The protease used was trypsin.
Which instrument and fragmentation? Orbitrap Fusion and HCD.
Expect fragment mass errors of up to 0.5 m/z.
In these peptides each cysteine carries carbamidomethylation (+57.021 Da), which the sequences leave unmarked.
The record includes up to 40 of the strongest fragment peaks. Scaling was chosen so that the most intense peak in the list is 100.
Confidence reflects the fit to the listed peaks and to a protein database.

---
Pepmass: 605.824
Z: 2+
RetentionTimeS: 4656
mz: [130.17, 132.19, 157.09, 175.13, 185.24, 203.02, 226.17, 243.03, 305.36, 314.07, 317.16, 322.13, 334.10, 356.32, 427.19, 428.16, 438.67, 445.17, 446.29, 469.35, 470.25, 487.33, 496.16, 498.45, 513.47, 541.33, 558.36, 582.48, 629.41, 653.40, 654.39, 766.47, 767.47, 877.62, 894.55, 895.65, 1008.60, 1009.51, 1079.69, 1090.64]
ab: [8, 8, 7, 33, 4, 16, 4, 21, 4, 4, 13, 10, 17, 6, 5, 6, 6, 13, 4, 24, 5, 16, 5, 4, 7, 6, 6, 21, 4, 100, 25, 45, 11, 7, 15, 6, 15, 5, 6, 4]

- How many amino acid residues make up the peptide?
  Residues: 10.

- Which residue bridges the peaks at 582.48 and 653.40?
  Spacing 70.92 -> alanine (A), residue mass 71.04.

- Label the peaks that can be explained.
  322.13 y2
469.35 y3
582.48 y4
653.40 y5
766.47 y6
894.55 y7
1008.60 y8
1079.69 y9
203.02 b2
317.16 b3
445.17 b4
558.36 b5
629.41 b6
157.09 y1-H2O
877.62 y7-NH3
185.24 b2-H2O
427.19 b4-H2O
428.16 b4-NH3
541.33 b5-NH3
175.13 y1 or a2
446.29 b4 M+1
470.25 y3 M+1
654.39 y5 M+1
767.47 y6 M+1
895.65 y7 M+1
1009.51 y8 M+1

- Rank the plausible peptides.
  MANQIALFFR (confidence 99%)

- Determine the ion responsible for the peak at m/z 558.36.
  The peak at m/z 558.36 comes from b5, that is, the first 5 residues (MANQI), charge 1+.

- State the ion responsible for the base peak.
  Peak at m/z 653.40, assigned y5: the last 5 residues (ALFFR), charge 1+.

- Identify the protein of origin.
  NAD-linked formate dehydrogenase, Molybdenum containing, delta subunit (fdh2D, A0A2N9AJK1), residues 30 to 39; it is shared, with other genes numbering 1.